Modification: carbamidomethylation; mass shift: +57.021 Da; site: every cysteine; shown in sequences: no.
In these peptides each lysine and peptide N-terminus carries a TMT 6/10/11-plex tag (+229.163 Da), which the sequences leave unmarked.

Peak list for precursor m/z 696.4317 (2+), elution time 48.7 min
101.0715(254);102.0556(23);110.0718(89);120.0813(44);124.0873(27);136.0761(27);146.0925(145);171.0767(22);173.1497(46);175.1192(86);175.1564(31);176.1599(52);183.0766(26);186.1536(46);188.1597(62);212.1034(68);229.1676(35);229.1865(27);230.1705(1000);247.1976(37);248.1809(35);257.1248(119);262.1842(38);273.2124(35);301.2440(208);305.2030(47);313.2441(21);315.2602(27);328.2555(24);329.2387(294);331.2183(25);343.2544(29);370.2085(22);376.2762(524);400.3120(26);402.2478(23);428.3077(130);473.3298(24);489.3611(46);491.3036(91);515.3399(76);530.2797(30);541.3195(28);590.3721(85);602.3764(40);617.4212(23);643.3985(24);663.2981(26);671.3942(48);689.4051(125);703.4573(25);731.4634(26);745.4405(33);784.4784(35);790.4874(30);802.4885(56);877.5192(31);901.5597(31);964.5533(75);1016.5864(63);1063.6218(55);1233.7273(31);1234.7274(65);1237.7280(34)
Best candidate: VVSSSIVDK
Certainty: 99%
Molecular formula: C56[13C]8H112N12[15N]2O19 | Calculated mass: 1390.8437 Da | Intensity explained: 61% | Backbone bonds with an ion: 8 of 8 | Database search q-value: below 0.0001 | Species: Mus musculus | Precursor neutral mass: 1390.849 Da | Residues whose order the peaks leave open: none
Peak annotations:
376.2762  y1
491.3036  y2
590.3721  y3
703.4573  y4
790.4874  y5
877.5192  y6
964.5533  y7
1063.6218  y8
329.2387  b1
428.3077  b2
515.3399  b3
602.3764  b4
689.4051  b5
802.4885  b6
901.5597  b7
1016.5864  b8
671.3942  b5-H2O
784.4784  b6-H2O
301.2440  a1
400.3120  a2
230.1705  cleaved tag

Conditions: Species: Mus musculus. The sample: material: skeletal muscle. enzyme=trypsin. These spectra were measured on Q Exactive HF.